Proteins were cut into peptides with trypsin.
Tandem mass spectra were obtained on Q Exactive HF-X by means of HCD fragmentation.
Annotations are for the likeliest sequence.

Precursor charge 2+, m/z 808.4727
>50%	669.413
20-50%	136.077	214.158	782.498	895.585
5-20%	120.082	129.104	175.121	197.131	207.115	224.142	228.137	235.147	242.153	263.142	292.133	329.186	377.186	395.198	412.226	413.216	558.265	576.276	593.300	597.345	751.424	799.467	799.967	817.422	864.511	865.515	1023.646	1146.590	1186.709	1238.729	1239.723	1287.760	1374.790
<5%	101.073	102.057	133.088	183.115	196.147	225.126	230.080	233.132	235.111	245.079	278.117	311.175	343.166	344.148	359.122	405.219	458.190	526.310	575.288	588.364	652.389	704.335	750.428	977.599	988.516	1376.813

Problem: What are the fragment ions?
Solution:
- 101.073: a1
- 136.077: immonium Y
- 175.121: y1
- 214.158: a2
- 224.142: b2-18
- 225.126: b2-17
- 228.137: internal QV
- 242.153: b2
- 292.133: internal YQ
- 311.175: b3-18
- 329.186: b3
- 405.219: internal YQL
- 412.226: b4-18
- 575.288: b5-18
- 576.276: b5-17
- 593.300: b5
- 652.389: y6-17
- 669.413: y6
- 704.335: b6-17
- 782.498: y7
- 799.467: precursor-18^2
- 799.967: precursor-18^2 13C
- 817.422: b7-17
- 895.585: y8
- 1023.646: y9
- 1186.709: y10
- 1287.760: y11
- 1374.790: y12

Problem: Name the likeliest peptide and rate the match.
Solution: QLSTYQLIPGQVLR
How sure: 99%